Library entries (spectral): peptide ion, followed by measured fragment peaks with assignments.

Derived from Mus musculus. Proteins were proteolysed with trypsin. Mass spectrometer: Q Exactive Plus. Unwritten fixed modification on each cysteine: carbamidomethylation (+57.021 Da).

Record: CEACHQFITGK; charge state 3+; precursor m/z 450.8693
(101.071,13) <imm. Q>
(102.001,11)
(102.055,12) <imm. E>
(110.072,55) <imm. H>
(112.087,7)
(115.087,6)
(116.017,15)
(120.081,24) <imm. F>
(129.066,6)
(129.102,80) <y1-18>
(130.050,10)
(130.086,35) <y1-17>
(131.118,16)
(133.043,40) <a1>
(136.076,66)
(141.102,5)
(144.012,11)
(147.113,45) <y1>
(157.097,5)
(157.133,11)
(159.076,5)
(161.038,6)
(171.076,6)
(171.113,7)
(173.092,5)
(173.129,6)
(175.072,12)
(175.119,50)
(183.113,14)
(185.165,10)
(186.124,14) <y2-18>
(187.108,8) <y2-17>
(187.144,6)
(199.054,18)
(199.072,8)
(201.123,33) <y4-17(2+)>
(204.134,45) <y2>
(215.139,9)
(223.108,5)
(227.049,9)
(229.118,41)
(232.140,14)
(233.165,6)
(235.144,14)
(242.150,8)
(245.057,6)
(249.159,8)
(258.146,5)
(261.159,7)
(262.086,28) <a2>
(266.124,8)
(272.070,5) <b2-18>
(273.053,7)
(290.080,16) <b2>
(298.097,8)
(303.178,37)
(305.182,55) <y3>
(322.688,5)
(348.119,7)
(350.687,8)
(359.696,5)
(361.117,9) <b3>
(364.693,5)
(369.135,6) <internal ACH>
(390.251,7)
(398.213,5)
(415.731,11) <y7(2+)>
(416.262,100)
(418.266,15) <y4>
(445.720,24)
(495.254,14)
(495.744,7) <y8(2+)>
(497.191,10) <internal ACHQ>
(518.305,10)
(526.285,5)
(531.288,80)
(545.287,5)
(565.336,19) <y5>
(586.778,7) <y10-18(2+)>
(589.342,13)
(608.220,6)
(617.286,7)
(625.372,7)
(626.366,6)
(627.370,9)
(644.372,14)
(658.210,6) <b5>
(658.375,6)
(659.344,11)
(676.364,9) <y6-17>
(691.362,9)
(693.394,10) <y6>
(700.364,8)
(718.386,11)
(727.389,5)
(757.364,5)
(787.401,16)
(804.411,8)
(830.450,10) <y7>
(890.434,22)
Confidence: confident, 99%

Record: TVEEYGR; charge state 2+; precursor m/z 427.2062
(60.045,2)
(70.030,5)
(70.066,21)
(72.082,18) <imm. V>
(74.061,8) <a1>
(84.045,10) <imm. E-18>
(84.081,27)
(86.097,45)
(87.056,4)
(88.040,13)
(101.071,12)
(102.055,6) <imm. E>
(104.053,3)
(110.072,41)
(112.087,4) <imm. R-17>
(115.087,1)
(120.081,12)
(126.056,4)
(128.071,1)
(128.107,5)
(129.103,36)
(130.087,15)
(136.076,10) <imm. Y>
(138.055,9)
(138.066,2)
(144.066,3)
(147.113,23)
(155.118,3)
(156.077,1)
(158.093,5) <y1-17>
(168.066,3)
(173.129,100) <a2>
(175.086,1)
(175.119,13) <y1>
(180.077,1)
(181.061,6)
(183.114,1) <b2-18>
(183.149,6)
(186.076,1)
(187.144,5)
(191.103,4)
(197.103,3)
(199.072,3)
(199.180,7)
(201.124,16) <b2>
(209.092,1)
(209.139,3)
(211.144,1)
(215.082,1)
(215.114,3) <y2-17>
(217.081,10)
(217.098,3)
(225.098,13)
(226.119,4)
(229.119,2)
(232.141,5) <y2>
(234.124,12)
(240.134,1)
(241.083,1)
(243.077,2)
(245.077,3)
(248.160,4)
(251.150,1)
(253.118,2)
(258.145,1)
(259.093,3)
(260.196,3)
(276.156,1)
(288.203,1)
(320.147,1)
(349.208,3)
(352.198,1)
(370.700,4)
(371.195,1)
(378.177,3) <y3-17>
(395.204,15) <y3>
(405.210,9)
(410.176,1)
(412.741,6)
(418.735,5)
(434.263,3)
(464.237,2)
(469.282,1)
(518.294,7)
(524.246,12) <y4>
(535.271,3)
(577.274,3)
(584.349,2)
(592.293,12)
(609.322,3)
(630.383,9)
(635.280,7) <y5-18>
(636.270,1)
(643.340,6)
(653.289,49) <y5>
(687.413,3)
(716.392,1)
(717.409,4)
(752.353,1) <y6>
(824.471,2)
Confidence: confident, 99%

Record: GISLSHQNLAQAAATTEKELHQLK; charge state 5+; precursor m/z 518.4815
(183.076,13)
(184.075,30)
(185.128,14)
(185.165,11)
(187.144,38)
(197.129,10)
(199.180,36)
(200.102,33)
(201.122,48)
(205.097,13)
(213.159,12)
(214.118,12)
(215.138,43)
(225.097,16)
(226.119,9)
(226.154,10)
(227.174,14)
(229.118,9)
(240.134,31) <b3-18>
(244.165,90)
(251.150,15)
(254.113,11)
(258.145,26) <b3>
(260.196,34) <y2>
(276.156,11)
(278.152,10)
(288.203,10)
(297.157,10)
(299.061,100)
(301.186,35)
(314.171,15)
(316.149,17)
(330.173,11)
(359.025,9)
(360.197,26)
(364.233,10)
(370.246,9) <y3-18>
(371.228,15) <b4>
(376.705,35)
(388.255,10) <y3>
(389.242,13)
(415.035,29)
(429.234,43)
(445.200,10)
(459.265,16)
(467.198,9)
(469.170,26)
(490.167,9)
(490.283,41)
(491.293,13)
(495.178,44)
(501.210,26)
(525.313,27) <y4>
(533.927,24)
(536.234,34)
(542.314,17)
(566.214,94)
(580.282,30)
(599.346,12)
(603.365,17)
(604.367,34)
(613.838,39) <y10(2+)>
(638.393,13) <y5>
(639.305,9)
(645.373,10)
(649.356,33) <y11(2+)>
(650.287,12)
(651.323,12)
(652.304,14)
(667.314,74)
(677.242,11)
(684.873,29) <y12(2+)>
(694.272,32)
(717.456,27)
(720.390,36) <y13(2+)>
(722.297,14)
(738.356,11)
(746.317,40)
(762.379,11)
(767.431,32) <y6>
(775.914,14) <y14-17(2+)>
(777.430,13)
(780.396,48)
(784.926,16)
(788.438,10)
(802.418,10)
(806.427,10)
(834.409,11)
(835.376,28)
(837.400,15)
(851.431,40)
(860.464,10)
(895.543,15) <y7>
(898.364,35)
(949.469,11)
(957.510,14)
(1011.462,12)
(1050.543,13)
(1125.621,14) <y9>
(1226.677,27) <y10>
Confidence: confident, 99%

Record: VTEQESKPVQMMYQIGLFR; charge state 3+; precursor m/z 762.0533
(157.134,5)
(158.092,5) <y1-17>
(169.133,8) <internal PV-28>
(171.149,27)
(173.128,35) <a2>
(175.119,37) <y1>
(181.097,5)
(183.113,35) <b2-18>
(185.164,5)
(186.087,4)
(197.128,15) <internal PV>
(199.144,17)
(201.123,43) <b2>
(203.102,8) <internal TE-28>
(212.102,6)
(213.086,5) <internal TE-18>
(216.135,19) <internal SK>
(227.139,20)
(229.119,8)
(230.113,6) <internal EQ-28>
(231.098,13) <internal TE>
(240.098,30) <internal EQ-18>
(241.082,14)
(244.093,5)
(255.134,4)
(256.130,8)
(258.109,26) <internal EQ>
(258.144,5)
(269.124,4)
(272.123,5)
(288.204,4)
(292.129,16) <internal YQ>
(299.169,4) <internal QIG>
(301.187,5)
(305.162,6) <y2-17>
(312.154,14) <b3-18>
(322.188,7) <y2>
(325.187,13) <internal PVQ>
(334.185,7)
(337.186,4)
(345.181,4)
(347.191,4)
(355.199,12)
(357.174,4)
(359.158,8) <internal TEQ>
(369.141,6)
(375.197,5)
(381.214,7)
(387.156,6)
(435.272,7) <y3>
(436.257,4)
(446.233,6)
(454.270,6)
(458.216,6)
(487.324,5)
(492.293,77) <y4>
(539.297,5)
(559.321,6)
(587.263,15) <b5>
(594.273,7)
(605.376,62) <y5>
(616.363,7)
(628.340,15)
(629.331,6)
(639.355,5)
(665.361,18)
(677.397,16)
(688.375,5)
(715.436,7)
(716.423,5)
(733.436,56) <y6>
(741.336,5)
(798.408,6)
(812.424,22)
(822.378,8)
(826.462,5)
(843.494,5)
(847.407,21)
(849.432,5)
(892.422,5)
(896.498,100) <y7>
(901.373,5)
(902.370,5)
(906.500,21)
(923.462,16)
(940.488,15)
(969.993,8)
(972.535,8)
(1018.562,7)
(1027.539,51) <y8>
(1053.576,34)
(1090.531,7)
(1091.555,6)
(1098.524,5)
(1152.639,6)
(1158.579,40) <y9>
(1286.641,18) <y10>
(1326.704,17)
(1482.760,75) <y12>
(1485.745,7)
Confidence: confident, 99%